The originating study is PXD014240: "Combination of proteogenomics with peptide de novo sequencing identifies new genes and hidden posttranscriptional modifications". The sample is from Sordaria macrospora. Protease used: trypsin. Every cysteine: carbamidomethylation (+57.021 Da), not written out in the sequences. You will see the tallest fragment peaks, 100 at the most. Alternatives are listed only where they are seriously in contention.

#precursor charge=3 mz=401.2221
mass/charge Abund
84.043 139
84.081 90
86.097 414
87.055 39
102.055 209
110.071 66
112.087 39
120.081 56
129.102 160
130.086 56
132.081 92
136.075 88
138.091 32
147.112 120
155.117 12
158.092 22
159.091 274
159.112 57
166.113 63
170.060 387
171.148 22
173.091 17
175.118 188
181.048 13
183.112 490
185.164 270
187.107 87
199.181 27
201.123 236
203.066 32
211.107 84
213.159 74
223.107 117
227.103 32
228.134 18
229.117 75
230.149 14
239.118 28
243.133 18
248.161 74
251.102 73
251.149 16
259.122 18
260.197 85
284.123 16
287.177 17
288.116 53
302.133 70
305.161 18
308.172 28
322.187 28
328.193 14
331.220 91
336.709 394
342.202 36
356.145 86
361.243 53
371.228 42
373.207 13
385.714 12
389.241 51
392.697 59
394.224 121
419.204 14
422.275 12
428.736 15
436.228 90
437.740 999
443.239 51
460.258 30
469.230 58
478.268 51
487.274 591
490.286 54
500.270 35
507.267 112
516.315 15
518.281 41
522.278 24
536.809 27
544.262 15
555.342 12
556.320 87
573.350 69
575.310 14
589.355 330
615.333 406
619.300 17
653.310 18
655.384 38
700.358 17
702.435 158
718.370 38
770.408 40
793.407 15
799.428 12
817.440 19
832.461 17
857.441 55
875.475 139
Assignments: 175.118 = y1 +R | 331.220 = y2 +R | 166.113 = y2^2 | 460.258 = y3 +E | 573.350 = y4 +L | 287.177 = y4^2 | 336.709 = y5^2 +V | 394.224 = y6^2 +D | 437.740 = y7^2 +S | 487.274 = y8^2 +V | 536.809 = y9^2 +V | 229.117 = b2 +EV | 158.092 = y1-NH3 | 443.239 = y3-NH3 | 556.320 = y4-NH3 | 655.384 = y5-NH3 | 770.408 = y6-NH3 | 385.714 = y6-NH3^2 | 857.441 = y7-NH3 | 428.736 = y7-H2O^2 | 478.268 = y8-H2O^2 | 211.107 = b2-H2O | 102.055 = a1 | 201.123 = a2 | 159.112 = internal VS-CO | 185.164 = internal VL-CO | 187.107 = internal VS | 203.066 = internal SD | 213.159 = internal VL | 243.133 = internal LE | 284.123 = internal VSD-H2O | 302.133 = internal VSD | 342.202 = internal VLE | 84.043 = imm E-H2O | 86.097 = imm L/I | 112.087 = imm R-NH3
First choice: EVVSDVLERR
Reliability: near certain
Also possible: none
Modifications: none
Share of listed intensity explained: 51%
Backbone bonds with an ion: 9 of 9
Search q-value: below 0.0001
From protein: 3-hydroxyisobutyryl-CoA hydrolase (SMACR_02624, A0A8S9A3M2)
Residues: 485-494
Species: Sordaria macrospora
Precursor neutral mass: 1200.644 Da